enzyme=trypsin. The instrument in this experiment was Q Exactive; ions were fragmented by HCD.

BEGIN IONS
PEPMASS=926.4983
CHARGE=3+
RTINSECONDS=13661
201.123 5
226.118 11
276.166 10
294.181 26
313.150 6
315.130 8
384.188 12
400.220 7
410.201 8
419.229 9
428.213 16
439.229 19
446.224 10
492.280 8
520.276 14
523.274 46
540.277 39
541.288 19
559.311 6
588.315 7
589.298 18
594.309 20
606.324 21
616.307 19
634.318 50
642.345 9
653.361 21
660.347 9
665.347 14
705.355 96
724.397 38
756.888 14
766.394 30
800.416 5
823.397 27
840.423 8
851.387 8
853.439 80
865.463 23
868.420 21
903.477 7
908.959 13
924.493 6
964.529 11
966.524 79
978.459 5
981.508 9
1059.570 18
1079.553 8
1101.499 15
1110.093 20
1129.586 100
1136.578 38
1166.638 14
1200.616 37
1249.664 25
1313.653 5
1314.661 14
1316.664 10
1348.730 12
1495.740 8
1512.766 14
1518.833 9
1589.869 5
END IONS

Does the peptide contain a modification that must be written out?
Negative.

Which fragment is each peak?
m/z 523.274: y4
m/z 594.309: y5 +A
m/z 665.347: y6 +A
m/z 766.394: y7 +T
m/z 865.463: y8 +V
m/z 964.529: y9 +V
m/z 1079.553: y10 +D
m/z 540.277: y10^2+
m/z 1136.578: y11 +G
m/z 1249.664: y12 +L
m/z 1348.730: y13 +V
m/z 1518.833: y15 +GL
m/z 1589.869: y16 +A
m/z 1110.093: y22^2+
m/z 1166.638: y23^2+ +L
m/z 446.224: b5
m/z 559.311: b6 +L
m/z 1059.570: b11
m/z 1316.664: b14 +EAG
m/z 315.130: b4-18
m/z 428.213: b5-18
m/z 642.345: b7-18
m/z 800.416: b9-18
m/z 400.220: int GTLQ

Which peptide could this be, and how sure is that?
SGTSLLTGTLQEAGLVLGDVVTAAPHNR
Conf.: 0.99